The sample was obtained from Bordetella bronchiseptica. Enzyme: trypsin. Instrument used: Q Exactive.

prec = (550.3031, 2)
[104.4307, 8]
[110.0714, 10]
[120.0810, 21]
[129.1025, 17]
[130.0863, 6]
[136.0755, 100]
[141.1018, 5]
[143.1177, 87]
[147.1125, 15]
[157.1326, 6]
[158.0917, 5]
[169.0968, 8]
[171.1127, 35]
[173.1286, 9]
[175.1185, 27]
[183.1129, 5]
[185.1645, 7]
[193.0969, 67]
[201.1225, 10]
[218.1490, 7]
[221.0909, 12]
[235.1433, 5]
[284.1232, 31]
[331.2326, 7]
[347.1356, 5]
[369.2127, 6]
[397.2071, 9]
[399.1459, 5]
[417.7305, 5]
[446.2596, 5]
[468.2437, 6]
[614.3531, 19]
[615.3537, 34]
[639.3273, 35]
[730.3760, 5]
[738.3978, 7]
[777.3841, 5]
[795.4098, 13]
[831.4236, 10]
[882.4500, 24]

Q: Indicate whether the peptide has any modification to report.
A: Nope.

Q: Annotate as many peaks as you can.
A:
| m/z | ion |
|---|---|
| 147.1125 | y1 |
| 218.1490 | y2 |
| 331.2326 | y3 |
| 446.2596 | y4 |
| 614.3531 | y6 |
| 171.1127 | b2 |
| 882.4500 | b9 |
| 129.1025 | y1-H2O |
| 130.0863 | y1-NH3 |
| 201.1225 | y2-NH3 |
| 468.2437 | b5-H2O |
| 143.1177 | a2 |
| 284.1232 | internal-DPA |
| 397.2071 | internal-PADL |

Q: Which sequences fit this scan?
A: GIVTDPADLAK - 0.99

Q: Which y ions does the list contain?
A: y1, y2, y3, y4 and y6.

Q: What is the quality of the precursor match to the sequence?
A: The error is -0.4 ppm relative to the theoretical m/z of 550.3033.